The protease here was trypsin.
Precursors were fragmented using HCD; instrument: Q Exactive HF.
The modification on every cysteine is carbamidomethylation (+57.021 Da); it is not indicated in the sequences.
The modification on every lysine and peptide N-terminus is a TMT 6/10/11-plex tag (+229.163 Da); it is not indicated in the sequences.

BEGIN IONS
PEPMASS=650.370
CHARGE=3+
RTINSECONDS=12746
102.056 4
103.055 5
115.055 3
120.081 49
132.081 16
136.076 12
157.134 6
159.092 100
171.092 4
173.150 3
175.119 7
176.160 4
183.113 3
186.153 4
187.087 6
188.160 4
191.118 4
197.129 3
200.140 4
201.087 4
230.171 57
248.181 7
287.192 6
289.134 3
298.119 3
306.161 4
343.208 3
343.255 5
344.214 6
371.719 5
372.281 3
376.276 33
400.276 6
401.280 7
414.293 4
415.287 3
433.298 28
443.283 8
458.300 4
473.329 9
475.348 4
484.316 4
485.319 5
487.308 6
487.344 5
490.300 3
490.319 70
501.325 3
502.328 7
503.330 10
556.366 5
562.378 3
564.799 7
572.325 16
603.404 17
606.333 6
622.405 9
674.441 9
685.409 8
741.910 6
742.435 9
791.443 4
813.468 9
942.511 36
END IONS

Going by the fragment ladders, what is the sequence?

Precursor: m/z 650.370; charge: 3+; neutral mass: 1948.088 Da.

y ions: C-terminus first, starting mass water plus a proton (19.018):
y1 376.276: +357.258 = K(+229.16)
y2 433.298: +57.022 = G
y3 490.319: +57.021 = G
y4 603.404: +113.085 = L/I
y5 674.441: +71.037 = A
Interval from the last y ion to the full peptide (MH+): 1274.65 = an unread stretch

b-ion ladder, read starting at the N-terminus, from a single proton (1.007):
b1 344.214: +343.207 = N with the terminal +229.16
b2 443.283: +99.069 = V
b3 572.325: +129.042 = E
b4 685.409: +113.084 = L/I
b5 742.435: +57.026 = G
b6 813.468: +71.033 = A
b7 942.511: +129.043 = E

Between the cleavages of b 942.511 and y 674.441, by the precursor mass: 333.15 = maybe F + W; order not shown

What the steps support is NVELGAE(333.15 Da)ALGGK; they leave the rest open. L is written for L/I.

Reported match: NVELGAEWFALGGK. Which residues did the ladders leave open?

The gap of 333.15 is WF, calculated 333.148.
The whole peptide comes to 1948.082 Da, against 1948.088 measured.

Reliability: secure
Assignments:
102.056,imm. E
120.081,imm. F
159.092,imm. W
201.087,AE internal
230.171,cleaved tag
344.214,b1
376.276,y1
415.287,a2
433.298,y2
443.283,b2
490.319,y3
572.325,b3
603.404,y4
674.441,y5
685.409,b4
742.435,b5
813.468,b6
942.511,b7